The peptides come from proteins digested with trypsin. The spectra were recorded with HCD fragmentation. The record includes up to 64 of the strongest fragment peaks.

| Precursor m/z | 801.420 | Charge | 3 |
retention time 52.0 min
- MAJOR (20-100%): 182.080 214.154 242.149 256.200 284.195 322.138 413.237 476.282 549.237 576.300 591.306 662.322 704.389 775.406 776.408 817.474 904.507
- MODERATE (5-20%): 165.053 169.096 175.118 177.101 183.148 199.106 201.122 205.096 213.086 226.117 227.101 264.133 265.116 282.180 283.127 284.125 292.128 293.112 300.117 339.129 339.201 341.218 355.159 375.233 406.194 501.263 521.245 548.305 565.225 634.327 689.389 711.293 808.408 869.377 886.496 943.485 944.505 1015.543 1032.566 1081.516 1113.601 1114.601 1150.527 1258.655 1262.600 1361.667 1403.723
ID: (cam)-IIEYLVPDSGPEQSLLDTSLR (75%) or another sequence or form (25%)
Ions assigned:
  175.118 y1
  375.233 y3
  476.282 y4
  591.306 y5
  704.389 y6
  817.474 y7
  904.507 y8
  1032.566 y9
  1258.655 y11
  284.195 b2
  413.237 b3
  576.300 b4
  689.389 b5
  886.496 y8-H2O
  1015.543 y9-NH3
  256.200 a2
  548.305 a4
  199.106 PE-CO internal
  201.122 SL internal
  213.086 PD internal
  227.101 PE internal
  265.116 EY-CO internal
  284.125 GPE internal
  293.112 EY internal
  300.117 PDS internal
  355.159 PEQ internal
  406.194 IEY internal